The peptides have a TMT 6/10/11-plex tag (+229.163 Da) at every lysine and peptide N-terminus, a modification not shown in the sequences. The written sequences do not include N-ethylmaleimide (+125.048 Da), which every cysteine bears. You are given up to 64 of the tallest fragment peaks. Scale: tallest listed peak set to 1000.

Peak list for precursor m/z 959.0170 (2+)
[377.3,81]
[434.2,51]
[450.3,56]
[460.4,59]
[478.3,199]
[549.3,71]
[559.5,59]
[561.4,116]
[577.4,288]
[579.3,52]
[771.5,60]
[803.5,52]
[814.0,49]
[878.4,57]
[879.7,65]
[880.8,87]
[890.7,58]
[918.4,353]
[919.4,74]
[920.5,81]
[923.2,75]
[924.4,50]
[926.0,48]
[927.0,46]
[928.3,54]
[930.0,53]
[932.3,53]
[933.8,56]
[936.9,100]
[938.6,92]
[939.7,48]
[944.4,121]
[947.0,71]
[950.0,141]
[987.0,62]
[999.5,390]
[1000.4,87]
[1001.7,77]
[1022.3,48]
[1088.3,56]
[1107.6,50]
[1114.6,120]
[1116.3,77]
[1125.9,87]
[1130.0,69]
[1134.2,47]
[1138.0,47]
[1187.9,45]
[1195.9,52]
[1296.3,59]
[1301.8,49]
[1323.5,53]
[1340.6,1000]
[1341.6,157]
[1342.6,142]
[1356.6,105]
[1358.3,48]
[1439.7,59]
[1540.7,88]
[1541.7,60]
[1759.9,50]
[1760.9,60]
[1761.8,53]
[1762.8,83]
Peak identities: {"y3": 561.4, "y5": 771.5, "y6": 999.5, "y7": 1114.6, "y9": 1340.6, "y10": 1439.7, "y11": 1540.7, "b1": 377.3, "b2": 478.3, "b3": 577.4, "b5": 803.5, "b6": 918.4, "b9": 1356.6, "b11": 1541.7, "b2-H2O": 460.4, "b3-H2O": 559.5, "a2": 450.3, "a3": 549.3, "precursor-H2O 2+": 950.0, "b6 M+1": 919.4, "y6 M+1": 1000.4, "y9 M+1": 1341.6}
First choice: FTVPEDCPIGQK
ID confidence: firm
Share of listed intensity explained: 58% | Cleavages seen: 8 of 11 | From protein: AMP deaminase 3 (Ampd3, O08739) | Protein positions: 41-52 | Taxon: Mus musculus

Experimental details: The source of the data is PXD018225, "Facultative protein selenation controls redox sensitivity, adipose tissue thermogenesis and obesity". The origin of the sample is Mus musculus. The protease here was trypsin. Tandem mass spectra were obtained on LTQ Orbitrap Velos by means of CID fragmentation. Fragment tolerance: 0.5 m/z.